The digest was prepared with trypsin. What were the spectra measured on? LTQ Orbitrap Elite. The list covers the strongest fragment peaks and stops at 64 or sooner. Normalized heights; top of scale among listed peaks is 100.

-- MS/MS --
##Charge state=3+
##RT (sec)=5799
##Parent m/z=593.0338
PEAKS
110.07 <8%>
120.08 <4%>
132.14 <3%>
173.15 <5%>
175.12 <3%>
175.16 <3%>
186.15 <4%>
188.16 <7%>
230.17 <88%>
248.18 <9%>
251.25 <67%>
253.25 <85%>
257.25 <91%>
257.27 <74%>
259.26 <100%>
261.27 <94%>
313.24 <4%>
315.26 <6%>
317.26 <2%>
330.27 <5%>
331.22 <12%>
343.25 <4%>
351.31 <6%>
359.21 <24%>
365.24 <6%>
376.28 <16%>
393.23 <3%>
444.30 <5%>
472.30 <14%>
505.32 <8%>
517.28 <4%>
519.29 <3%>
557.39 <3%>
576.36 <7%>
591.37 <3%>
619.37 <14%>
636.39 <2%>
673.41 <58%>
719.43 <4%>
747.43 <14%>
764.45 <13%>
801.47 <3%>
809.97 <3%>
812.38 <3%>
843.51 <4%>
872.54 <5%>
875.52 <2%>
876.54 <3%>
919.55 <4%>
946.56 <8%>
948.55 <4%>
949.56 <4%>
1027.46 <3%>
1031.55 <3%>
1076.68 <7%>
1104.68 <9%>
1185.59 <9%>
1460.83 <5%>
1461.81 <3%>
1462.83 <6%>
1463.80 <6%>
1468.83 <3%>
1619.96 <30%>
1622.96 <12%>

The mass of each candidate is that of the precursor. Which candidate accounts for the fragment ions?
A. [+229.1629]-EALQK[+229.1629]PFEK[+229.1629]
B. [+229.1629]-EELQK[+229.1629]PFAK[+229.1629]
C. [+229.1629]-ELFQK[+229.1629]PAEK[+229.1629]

Option C.

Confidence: confident
Marked peaks:
immonium F 120.08
cleaved tag 230.17
a1 331.22
b1 359.21
y1 376.28
a2 444.30
b2 472.30
y2 505.32
y3 576.36
a3 591.37
b3 619.37
y4 673.41
a4 719.43
b4 747.43
a5 1076.68
b5 1104.68